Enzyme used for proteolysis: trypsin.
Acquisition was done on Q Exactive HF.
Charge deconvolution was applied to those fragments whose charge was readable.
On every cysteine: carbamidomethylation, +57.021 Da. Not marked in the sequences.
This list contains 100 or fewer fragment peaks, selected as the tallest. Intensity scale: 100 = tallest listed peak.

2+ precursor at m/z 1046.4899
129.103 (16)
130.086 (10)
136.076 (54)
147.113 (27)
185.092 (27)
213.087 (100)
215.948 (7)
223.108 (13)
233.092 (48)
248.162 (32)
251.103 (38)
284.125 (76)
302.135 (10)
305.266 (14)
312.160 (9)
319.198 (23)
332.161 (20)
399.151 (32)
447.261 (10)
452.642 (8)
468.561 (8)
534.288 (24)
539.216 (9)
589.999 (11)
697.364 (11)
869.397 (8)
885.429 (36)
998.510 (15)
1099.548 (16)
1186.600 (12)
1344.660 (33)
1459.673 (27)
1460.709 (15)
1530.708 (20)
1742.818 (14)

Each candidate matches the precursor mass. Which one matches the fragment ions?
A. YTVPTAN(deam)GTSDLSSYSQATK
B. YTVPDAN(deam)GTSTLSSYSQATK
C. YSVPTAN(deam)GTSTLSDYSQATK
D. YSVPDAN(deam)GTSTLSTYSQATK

It's D: YSVPDAN(deam)GTSTLSTYSQATK.

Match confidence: 0.99
Ion assignments: y1 147.113; y2 248.162; y3 319.198; y4 447.261; y5 534.288; y6 697.364; y8 885.429; y9 998.510; y10 1099.548; y11 1186.600; y13 1344.660; y14 1459.673; y15 1530.708; y17 1742.818; b2 251.103; y1-H2O 129.103; y1-NH3 130.086; b2-H2O 233.092; b3-H2O 332.161; a2 223.108; int PD-CO 185.092; int PD 213.087; int PDA 284.125; int PDAN(deam) 399.151; imm(Y) 136.076